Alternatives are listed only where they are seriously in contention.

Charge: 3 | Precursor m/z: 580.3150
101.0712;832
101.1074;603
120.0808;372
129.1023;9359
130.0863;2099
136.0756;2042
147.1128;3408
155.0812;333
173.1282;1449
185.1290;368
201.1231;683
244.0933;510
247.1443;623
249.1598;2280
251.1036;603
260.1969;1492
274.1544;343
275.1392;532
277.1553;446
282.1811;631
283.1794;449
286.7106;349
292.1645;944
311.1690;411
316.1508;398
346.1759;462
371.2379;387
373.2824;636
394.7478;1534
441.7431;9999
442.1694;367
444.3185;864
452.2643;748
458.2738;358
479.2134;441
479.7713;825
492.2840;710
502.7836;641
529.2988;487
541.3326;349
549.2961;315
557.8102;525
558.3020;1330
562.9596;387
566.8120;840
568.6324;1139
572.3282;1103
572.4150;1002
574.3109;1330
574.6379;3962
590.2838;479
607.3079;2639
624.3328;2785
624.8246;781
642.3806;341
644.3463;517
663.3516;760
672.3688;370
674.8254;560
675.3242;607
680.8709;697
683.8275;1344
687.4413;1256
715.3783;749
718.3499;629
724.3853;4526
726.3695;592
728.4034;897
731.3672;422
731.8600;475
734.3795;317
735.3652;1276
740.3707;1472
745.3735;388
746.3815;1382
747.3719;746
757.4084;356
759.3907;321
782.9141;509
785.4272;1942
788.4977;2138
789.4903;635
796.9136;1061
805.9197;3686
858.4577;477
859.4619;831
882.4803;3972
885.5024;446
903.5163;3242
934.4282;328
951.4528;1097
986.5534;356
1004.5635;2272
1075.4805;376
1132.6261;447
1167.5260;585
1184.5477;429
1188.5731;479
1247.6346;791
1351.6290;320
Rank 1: KYSLDQTDTDKALLK [99%]
Chemical formula: C76H127N19O27
Theoretical neutral mass: 1737.9149 Da
Error: +4.8 ppm
Bonds covered: 14 of 14
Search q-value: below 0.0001
From protein: Outer membrane assembly lipoprotein YfiO (Celly_3293, F0RF93)
Residues: 119-133
Measured neutral mass: 1737.923 Da
What each peak is: {"y1-H2O": 129.1023, "y13++": 724.3853, "precursor-NH3+++": 574.6379, "y14++": 805.9197, "y1": 147.1128, "y8": 903.5163, "y11++": 624.3328, "b5": 607.3079, "y9": 1004.5635, "y7": 788.4977, "y1-NH3": 130.0863, "immonium Y": 136.0756, "y7++": 394.7478, "y2": 260.1969, "b13++": 740.3707, "internal SL-CO": 173.1282, "b12++": 683.8275, "y10-NH3++": 558.3020, "precursor-H2O+++": 574.3109, "b6": 735.3652, "y6": 687.4413, "b8": 951.4528, "b14++": 796.9136, "y5": 572.4150, "b2": 292.1645, "y4": 444.3185, "y10++": 566.8120, "immonium Q": 101.0712, "y11": 1247.6346, "y13-H2O++": 715.3783, "y8++": 452.2643, "b4": 492.2840, "y12++": 680.8709, "internal SL": 201.1231, "y9++": 502.7836, "y3": 373.2824, "b6-NH3": 718.3499, "b12-NH3++": 675.3242, "internal YS": 251.1036, "a1": 101.1074, "b10": 1167.5260, "b12-H2O++": 674.8254, "b2-NH3": 275.1392, "y10-H2O++": 557.8102, "internal DQ": 244.0933, "b5-NH3": 590.2838, "b13-NH3++": 731.8600, "y10": 1132.6261, "y8-H2O": 885.5024, "internal YSLD": 479.2134, "b13-H2O++": 731.3672, "internal SLD": 316.1508, "internal AL": 185.1290, "y9-H2O": 986.5534, "y5++": 286.7106, "b2-H2O": 274.1544, "b8-NH3": 934.4282}
Probable second peptide in the scan: YIPGGVNSPVR (2+), giving b2 277.1553, y3 371.2379, y4 458.2738, y7 728.4034, y8 785.4272, y9 882.4803

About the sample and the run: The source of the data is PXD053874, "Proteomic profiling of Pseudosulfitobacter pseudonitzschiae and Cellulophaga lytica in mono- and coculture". Organisms in this study: Cellulophaga lytica and Pseudosulfitobacter pseudonitzschiae. The sample: material: cells from agar colonies; medium: RMAR agar (1.2% agar). Proteolysis was carried out with trypsin. Acquisition: HCD on Orbitrap Exploris 480.